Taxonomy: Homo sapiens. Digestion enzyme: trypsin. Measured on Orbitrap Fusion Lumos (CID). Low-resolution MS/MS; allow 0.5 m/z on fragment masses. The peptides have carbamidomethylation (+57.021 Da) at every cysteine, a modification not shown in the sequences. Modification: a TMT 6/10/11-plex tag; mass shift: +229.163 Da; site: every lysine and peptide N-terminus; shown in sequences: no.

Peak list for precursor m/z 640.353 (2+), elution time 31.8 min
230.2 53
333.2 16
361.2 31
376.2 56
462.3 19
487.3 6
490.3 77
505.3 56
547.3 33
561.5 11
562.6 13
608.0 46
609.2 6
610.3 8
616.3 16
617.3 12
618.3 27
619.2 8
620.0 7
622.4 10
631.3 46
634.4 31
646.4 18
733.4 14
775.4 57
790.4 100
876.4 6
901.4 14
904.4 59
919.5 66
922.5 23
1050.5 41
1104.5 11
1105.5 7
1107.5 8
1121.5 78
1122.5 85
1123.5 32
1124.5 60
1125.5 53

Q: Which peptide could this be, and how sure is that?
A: MEGVEEK (0.99)

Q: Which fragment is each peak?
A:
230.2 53 n/a
333.2 16 a1
361.2 31 b1
376.2 56 y1
462.3 19 a2
487.3 6 y2-H2O
490.3 77 b2
505.3 56 y2
547.3 33 b3
561.5 11 n/a
562.6 13 n/a
608.0 46 n/a
609.2 6 n/a
610.3 8 n/a
616.3 16 y3-H2O
617.3 12 n/a
618.3 27 a4
619.2 8 n/a
620.0 7 n/a
622.4 10 n/a
631.3 46 parent-H2O 2+
634.4 31 y3
646.4 18 b4
733.4 14 y4
775.4 57 b5
790.4 100 y5
876.4 6 a6
901.4 14 y6-H2O
904.4 59 b6
919.5 66 y6
922.5 23 n/a
1050.5 41 n/a
1104.5 11 n/a
1105.5 7 n/a
1107.5 8 n/a
1121.5 78 n/a
1122.5 85 n/a
1123.5 32 n/a
1124.5 60 n/a
1125.5 53 n/a

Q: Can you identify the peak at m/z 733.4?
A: Assignment for m/z 733.4: y4, i.e. the last 4 residues (VEEK), charge 1+.

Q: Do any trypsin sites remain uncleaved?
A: No missed sites.